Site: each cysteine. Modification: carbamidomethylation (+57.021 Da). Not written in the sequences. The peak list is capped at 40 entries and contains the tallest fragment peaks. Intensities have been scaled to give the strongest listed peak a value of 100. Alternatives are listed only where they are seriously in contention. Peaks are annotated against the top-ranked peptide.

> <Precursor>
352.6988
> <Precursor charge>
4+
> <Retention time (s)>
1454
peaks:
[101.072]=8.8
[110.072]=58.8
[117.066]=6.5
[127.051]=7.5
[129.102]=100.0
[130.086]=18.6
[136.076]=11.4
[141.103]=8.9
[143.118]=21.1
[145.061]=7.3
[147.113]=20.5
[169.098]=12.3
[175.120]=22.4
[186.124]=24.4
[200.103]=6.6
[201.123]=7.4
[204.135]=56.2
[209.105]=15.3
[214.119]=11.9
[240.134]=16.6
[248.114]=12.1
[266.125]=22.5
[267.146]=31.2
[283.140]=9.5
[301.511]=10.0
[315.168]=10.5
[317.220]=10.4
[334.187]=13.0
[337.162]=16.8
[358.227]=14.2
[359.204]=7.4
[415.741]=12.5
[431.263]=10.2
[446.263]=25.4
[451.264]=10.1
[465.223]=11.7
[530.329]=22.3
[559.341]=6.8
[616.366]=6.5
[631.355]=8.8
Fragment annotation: a2 at 101.072, imm H at 110.072, y1-H2O at 129.102, y1-NH3 at 130.086, y1 at 147.113, y2-H2O at 186.124, internal AQ at 200.103, y2 at 204.135, internal AH at 209.105, internal VN at 214.119, b3-H2O at 248.114, b3 at 266.125, y3 at 317.220, b4 at 337.162, y7 2+ at 358.227, y8 2+ at 415.741, y4 at 431.263, b5 at 465.223, y5 at 530.329, y12-H2O 2+ at 631.355
ID: GAHAQLDGKVNIGK (99%)
PTMs: none; Formula: C60H102N20O19; Calculated monoisotopic mass: 1406.7630 Da; Mass error: +2.2 ppm; Share of listed intensity explained: 65%; Observed mass: 1406.766 Da; Order taken from the database: G1-H3, G8-K9

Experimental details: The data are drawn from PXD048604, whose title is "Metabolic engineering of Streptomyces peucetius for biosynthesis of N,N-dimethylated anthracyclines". This one is from Streptomyces peucetius subsp. caesius. Proteolysis: trypsin. Instrument used: Q Exactive HF. Fragmentation used: HCD.